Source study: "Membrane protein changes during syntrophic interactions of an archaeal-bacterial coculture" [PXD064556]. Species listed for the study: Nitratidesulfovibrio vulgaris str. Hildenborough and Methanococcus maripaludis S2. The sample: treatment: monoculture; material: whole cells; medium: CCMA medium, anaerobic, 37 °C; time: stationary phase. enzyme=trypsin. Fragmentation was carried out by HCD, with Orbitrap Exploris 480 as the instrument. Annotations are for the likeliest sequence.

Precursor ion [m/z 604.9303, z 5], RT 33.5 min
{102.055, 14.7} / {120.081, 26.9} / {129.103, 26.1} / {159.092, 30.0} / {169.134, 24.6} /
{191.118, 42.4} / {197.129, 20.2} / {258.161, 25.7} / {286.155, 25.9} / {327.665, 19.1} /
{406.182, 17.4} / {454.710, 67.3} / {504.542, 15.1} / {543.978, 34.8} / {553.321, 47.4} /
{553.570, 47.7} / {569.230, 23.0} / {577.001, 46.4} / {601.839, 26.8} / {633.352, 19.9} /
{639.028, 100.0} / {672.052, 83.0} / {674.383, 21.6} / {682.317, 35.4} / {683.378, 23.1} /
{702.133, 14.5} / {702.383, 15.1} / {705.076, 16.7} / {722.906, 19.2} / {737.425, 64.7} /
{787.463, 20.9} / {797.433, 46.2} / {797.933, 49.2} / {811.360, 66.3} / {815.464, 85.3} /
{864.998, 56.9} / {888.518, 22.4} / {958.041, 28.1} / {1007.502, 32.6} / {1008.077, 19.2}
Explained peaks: {"102.055": "Imm-E", "159.092": "Imm-W", "169.134": "internal-PV-CO", "197.129": "internal-PV", "258.161": "internal-VW-CO", "286.155": "internal-VW", "406.182": "b7++", "454.710": "b8++", "543.978": "y14+++", "569.230": "b5", "577.001": "y15+++", "639.028": "y16+++", "672.052": "y17+++", "674.383": "y5", "682.317": "b6", "705.076": "y18+++", "722.906": "y12++", "737.425": "y19+++", "787.463": "y6", "811.360": "b7", "815.464": "y14++", "864.998": "y15++", "888.518": "y7", "958.041": "y16++"}
Likeliest peptide: SQSHEIEPVVWVGKEGIEKTIEEIKR - 90%
PTMs: none
Chemical formula: C134H218N36O43
Calculated mass: 3019.5978 Da
Precursor mass error: +5.7 ppm
Intensity explained: 67%
Bond coverage: 12 of 25
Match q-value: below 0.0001
Organism: Methanococcus maripaludis
Residues whose order the peaks leave open: S1-E5, G13-K14, E15-K19, E22-R26